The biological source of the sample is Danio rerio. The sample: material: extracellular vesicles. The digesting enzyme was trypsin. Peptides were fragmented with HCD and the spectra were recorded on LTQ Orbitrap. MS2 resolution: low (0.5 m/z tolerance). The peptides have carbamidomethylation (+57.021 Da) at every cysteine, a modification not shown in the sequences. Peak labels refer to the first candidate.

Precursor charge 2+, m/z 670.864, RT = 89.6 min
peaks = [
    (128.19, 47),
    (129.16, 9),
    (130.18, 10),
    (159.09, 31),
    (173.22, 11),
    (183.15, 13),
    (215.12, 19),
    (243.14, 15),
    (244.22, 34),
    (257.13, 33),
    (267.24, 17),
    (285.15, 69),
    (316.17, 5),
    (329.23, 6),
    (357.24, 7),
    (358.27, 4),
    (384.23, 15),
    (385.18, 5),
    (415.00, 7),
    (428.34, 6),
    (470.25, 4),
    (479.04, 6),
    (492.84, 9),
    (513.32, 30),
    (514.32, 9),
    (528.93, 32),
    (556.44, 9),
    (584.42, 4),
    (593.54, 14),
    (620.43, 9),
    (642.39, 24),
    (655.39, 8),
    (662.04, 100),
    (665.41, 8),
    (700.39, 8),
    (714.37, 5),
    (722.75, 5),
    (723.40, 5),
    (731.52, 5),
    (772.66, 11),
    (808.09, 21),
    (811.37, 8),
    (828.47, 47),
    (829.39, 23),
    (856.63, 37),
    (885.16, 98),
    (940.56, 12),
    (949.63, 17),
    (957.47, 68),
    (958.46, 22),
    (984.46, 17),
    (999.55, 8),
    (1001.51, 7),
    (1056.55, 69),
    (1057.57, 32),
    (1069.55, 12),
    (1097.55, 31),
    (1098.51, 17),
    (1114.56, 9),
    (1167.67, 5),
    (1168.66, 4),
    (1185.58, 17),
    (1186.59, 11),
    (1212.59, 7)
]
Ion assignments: {"662.04": "parent-H2O(2+)", "285.15": "b2", "1056.55": "y8", "957.47": "y7", "128.19": "a1", "828.47": "y6", "244.22": "y2", "257.13": "a2", "1057.57": "y8 isotope", "528.93": "y8(2+)", "1097.55": "b8", "159.09": "imm. W", "513.32": "y4", "642.39": "y5", "829.39": "y6 isotope", "958.46": "y7 isotope", "1185.58": "y9", "984.46": "b7", "267.24": "b2-H2O", "1098.51": "b8 isotope", "384.23": "b3", "593.54": "y9(2+)", "940.56": "y7-NH3", "1069.55": "a8", "1186.59": "y9 isotope", "492.84": "b7(2+)", "514.32": "y4 isotope", "811.37": "y6-NH3 or b6-NH3", "415.00": "y6(2+)", "357.24": "y3", "385.18": "b3 isotope", "1167.67": "y9-H2O", "584.42": "y9-H2O(2+)", "470.25": "y7-H2O(2+)"}
What it could be:
* (ac)-LEVEWERLPK, probability 0.85
PTMs: acetylation on the N-terminus | Intensity explained: 70% | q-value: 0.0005 | Measured neutral mass: 1339.713 Da